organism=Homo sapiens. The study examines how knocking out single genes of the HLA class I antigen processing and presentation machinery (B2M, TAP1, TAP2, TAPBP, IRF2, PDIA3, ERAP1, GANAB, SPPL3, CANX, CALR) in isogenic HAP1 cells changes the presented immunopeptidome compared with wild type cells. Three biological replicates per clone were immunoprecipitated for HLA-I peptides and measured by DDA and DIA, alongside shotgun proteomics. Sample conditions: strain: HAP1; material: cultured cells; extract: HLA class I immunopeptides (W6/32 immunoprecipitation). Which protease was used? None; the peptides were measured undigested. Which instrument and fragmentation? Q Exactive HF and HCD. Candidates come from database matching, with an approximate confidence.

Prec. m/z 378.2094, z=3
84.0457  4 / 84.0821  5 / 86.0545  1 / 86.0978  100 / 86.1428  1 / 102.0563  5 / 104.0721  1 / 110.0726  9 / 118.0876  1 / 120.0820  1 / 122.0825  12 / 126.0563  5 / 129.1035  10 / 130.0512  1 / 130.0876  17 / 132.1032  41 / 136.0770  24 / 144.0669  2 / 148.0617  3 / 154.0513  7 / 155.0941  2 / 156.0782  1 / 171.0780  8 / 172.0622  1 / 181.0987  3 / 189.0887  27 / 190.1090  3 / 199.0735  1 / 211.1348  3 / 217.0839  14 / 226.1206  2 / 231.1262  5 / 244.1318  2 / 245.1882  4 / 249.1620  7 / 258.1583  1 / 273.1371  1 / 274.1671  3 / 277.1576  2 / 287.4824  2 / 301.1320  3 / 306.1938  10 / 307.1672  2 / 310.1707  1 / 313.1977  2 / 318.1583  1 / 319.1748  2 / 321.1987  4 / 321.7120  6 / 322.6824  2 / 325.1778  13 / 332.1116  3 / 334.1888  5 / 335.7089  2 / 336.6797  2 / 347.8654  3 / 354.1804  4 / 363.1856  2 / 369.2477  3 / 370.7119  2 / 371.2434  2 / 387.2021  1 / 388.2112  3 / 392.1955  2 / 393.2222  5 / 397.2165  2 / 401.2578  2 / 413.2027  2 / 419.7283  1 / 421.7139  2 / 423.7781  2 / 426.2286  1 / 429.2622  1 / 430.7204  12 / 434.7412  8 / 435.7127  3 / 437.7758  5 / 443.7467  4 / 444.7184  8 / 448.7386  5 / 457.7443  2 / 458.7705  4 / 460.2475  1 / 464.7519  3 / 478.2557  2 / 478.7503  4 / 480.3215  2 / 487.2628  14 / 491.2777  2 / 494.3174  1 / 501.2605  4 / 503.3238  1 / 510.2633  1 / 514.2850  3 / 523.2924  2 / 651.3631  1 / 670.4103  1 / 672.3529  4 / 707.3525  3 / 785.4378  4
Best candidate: SEDKKHYIL (0.99)
Molecular formula: C51H81N13O16; Mass error: +12.3 ppm; Matched intensity: 52%; Backbone bonds with an ion: 6 of 8; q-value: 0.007
Interpreted peaks:
84.0457 → immonium E-H2O
84.0821 → immonium K-NH3
86.0978 → immonium L/I
102.0563 → immonium E
110.0726 → immonium H
132.1032 → y1
136.0770 → immonium Y
189.0887 → a2
199.0735 → b2-H2O
217.0839 → b2
244.1318 → int DK
245.1882 → y2
249.1620 → int YI-CO
273.1371 → int HY-CO
277.1576 → int YI
301.1320 → int HY
332.1116 → b3
354.1804 → b6-H2O^2
363.1856 → b6^2
401.2578 → y6^2
435.7127 → b7-H2O^2
444.7184 → b7^2
458.7705 → y7^2
501.2605 → b8^2
514.2850 → y8-H2O^2
523.2924 → y8^2
707.3525 → b6-H2O